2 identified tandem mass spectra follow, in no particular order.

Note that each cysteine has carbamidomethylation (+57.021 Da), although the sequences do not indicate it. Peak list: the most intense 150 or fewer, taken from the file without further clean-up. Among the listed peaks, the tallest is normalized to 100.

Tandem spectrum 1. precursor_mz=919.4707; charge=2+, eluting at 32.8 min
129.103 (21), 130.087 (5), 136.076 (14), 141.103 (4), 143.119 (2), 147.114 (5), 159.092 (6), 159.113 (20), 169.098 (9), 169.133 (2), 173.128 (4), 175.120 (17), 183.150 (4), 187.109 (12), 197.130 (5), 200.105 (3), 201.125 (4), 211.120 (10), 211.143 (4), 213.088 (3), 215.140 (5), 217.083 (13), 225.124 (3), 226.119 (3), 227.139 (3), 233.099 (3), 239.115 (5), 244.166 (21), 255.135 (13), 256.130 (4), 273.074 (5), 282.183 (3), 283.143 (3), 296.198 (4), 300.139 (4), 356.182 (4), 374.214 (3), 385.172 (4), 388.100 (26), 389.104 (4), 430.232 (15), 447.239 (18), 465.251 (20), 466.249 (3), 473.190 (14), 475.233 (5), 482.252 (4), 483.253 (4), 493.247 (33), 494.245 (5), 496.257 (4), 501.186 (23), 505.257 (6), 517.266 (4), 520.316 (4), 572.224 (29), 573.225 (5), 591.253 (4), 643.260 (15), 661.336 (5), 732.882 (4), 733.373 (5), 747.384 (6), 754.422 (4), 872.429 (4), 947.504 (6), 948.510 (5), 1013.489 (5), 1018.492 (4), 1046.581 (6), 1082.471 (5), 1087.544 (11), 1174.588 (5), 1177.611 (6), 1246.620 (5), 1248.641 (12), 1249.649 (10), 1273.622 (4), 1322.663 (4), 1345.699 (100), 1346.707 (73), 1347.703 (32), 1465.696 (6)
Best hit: (+26.02)-LDTHPAMVTVLEMGAAR
Conf.: highly likely
Mods: an acetaldehyde adduct on the N-terminus; Neutral mass: 1836.927 Da
Annotated peaks:
ion	m/z
y1	175.12
int(GAA)	200.11
a2	227.14
b2	255.14
int(PAM)	300.14
b3	356.18
y4	374.21
y9-H2O²⁺	465.25
b4-H2O	475.23
b4	493.25
y5	505.26
b6	661.34
y14-H2O²⁺	732.88
y14-NH3²⁺	733.37
y7	747.38
y9	947.50
y9 isotope	948.51
y10	1046.58
y11	1177.61
y12	1248.64
y12 isotope	1249.65
y13	1345.70
y13 isotope	1346.71
y13 2nd isotope	1347.70

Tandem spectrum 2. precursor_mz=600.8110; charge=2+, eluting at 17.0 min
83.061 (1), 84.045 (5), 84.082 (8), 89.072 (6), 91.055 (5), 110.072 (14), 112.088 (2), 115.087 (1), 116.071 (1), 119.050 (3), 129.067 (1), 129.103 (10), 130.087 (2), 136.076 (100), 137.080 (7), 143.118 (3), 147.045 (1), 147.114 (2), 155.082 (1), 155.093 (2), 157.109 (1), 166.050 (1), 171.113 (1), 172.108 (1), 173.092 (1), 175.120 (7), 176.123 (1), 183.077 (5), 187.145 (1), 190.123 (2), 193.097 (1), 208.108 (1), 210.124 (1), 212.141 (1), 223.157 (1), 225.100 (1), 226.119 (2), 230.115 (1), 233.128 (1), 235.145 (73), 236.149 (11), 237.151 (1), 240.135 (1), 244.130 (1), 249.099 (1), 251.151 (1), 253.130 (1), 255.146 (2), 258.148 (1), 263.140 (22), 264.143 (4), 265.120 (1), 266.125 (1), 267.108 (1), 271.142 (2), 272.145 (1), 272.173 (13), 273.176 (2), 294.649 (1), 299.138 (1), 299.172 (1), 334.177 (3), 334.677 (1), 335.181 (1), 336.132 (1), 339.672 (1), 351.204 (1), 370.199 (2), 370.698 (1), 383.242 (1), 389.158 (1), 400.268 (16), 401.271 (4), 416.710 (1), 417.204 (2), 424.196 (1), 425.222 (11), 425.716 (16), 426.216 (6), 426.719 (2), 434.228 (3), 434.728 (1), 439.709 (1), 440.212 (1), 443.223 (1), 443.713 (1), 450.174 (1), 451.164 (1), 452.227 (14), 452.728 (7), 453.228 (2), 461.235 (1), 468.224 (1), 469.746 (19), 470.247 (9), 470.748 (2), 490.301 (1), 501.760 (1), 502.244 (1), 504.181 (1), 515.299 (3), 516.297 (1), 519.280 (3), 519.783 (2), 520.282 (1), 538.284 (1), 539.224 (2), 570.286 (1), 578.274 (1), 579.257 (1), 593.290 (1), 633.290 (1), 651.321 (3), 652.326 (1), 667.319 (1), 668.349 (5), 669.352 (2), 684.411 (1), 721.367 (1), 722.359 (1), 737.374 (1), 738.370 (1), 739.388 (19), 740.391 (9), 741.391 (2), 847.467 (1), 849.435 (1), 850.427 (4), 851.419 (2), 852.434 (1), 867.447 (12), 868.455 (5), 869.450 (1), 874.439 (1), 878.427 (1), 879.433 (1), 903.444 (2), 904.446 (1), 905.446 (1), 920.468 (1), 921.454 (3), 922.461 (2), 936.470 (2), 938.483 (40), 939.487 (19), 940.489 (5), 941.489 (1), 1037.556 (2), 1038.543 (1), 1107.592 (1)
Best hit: YVAQAH(+15.99)DKPR
Conf.: highly likely
Mods: oxidation on H6; Neutral mass: 1199.607 Da
Annotated peaks:
ion	m/z
immonium Q-NH3	84.05
immonium K-NH3	84.08
immonium H	110.07
immonium R-NH3	112.09
immonium Y	136.08
immonium Y isotope	137.08
int(VA-CO)	143.12
y1-H2O	157.11
int(VA)	171.11
y1	175.12
y1 isotope	176.12
int(AH(+15.99))	225.10
a2	235.15
a2 isotope	236.15
a2 2nd isotope	237.15
int(DK)	244.13
y2-NH3	255.15
b2	263.14
b2 isotope	264.14
int(AQA)	271.14
int(AQA) isotope	272.15
y2	272.17
y2 isotope	273.18
int(VAQ)	299.17
b3	334.18
b3 isotope	335.18
y6²⁺	370.20
y6²⁺ isotope	370.70
y3-NH3	383.24
y3	400.27
y3 isotope	401.27
int(AQAH(+15.99))	424.20
y7-H2O²⁺	425.22
y7-NH3²⁺	425.72
y7-NH3²⁺ isotope	426.22
y7-NH3²⁺ 2nd isotope	426.72
y7²⁺	434.23
y7²⁺ isotope	434.73
y8-NH3²⁺	461.24
int(AH(+15.99)DK)	468.22
y8²⁺	469.75
y8²⁺ isotope	470.25
y8²⁺ 2nd isotope	470.75
y4	515.30
y4 isotope	516.30
y9²⁺	519.28
y9²⁺ isotope	519.78
y9²⁺ 2nd isotope	520.28
y5-NH3	651.32
y5-NH3 isotope	652.33
y5	668.35
y5 isotope	669.35
y6-NH3	722.36
y6	739.39
y6 isotope	740.39
y6 2nd isotope	741.39
y7-H2O	849.44
y7-NH3	850.43
y7	867.45
y7 isotope	868.46
y8-H2O	920.47
y8-NH3	921.45
y8-NH3 isotope	922.46
y8	938.48
y8 isotope	939.49
y8 2nd isotope	940.49
y8 3rd isotope	941.49
y9	1037.56

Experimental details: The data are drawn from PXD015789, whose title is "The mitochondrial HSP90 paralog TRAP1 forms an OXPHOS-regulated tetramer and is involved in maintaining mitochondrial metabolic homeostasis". The sample originates from Homo sapiens. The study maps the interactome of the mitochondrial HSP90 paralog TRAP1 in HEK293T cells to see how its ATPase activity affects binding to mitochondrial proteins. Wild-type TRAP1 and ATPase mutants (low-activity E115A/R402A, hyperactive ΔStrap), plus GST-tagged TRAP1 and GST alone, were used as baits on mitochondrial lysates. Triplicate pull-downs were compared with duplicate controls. Experimental condition: strain: HEK293T; material: mitochondrial lysate pull-down; treatment: bait: TRAP1 ΔStrap (hyperactive ATPase). For digestion, trypsin was used. MS instrument: Q Exactive | fragmentation: HCD.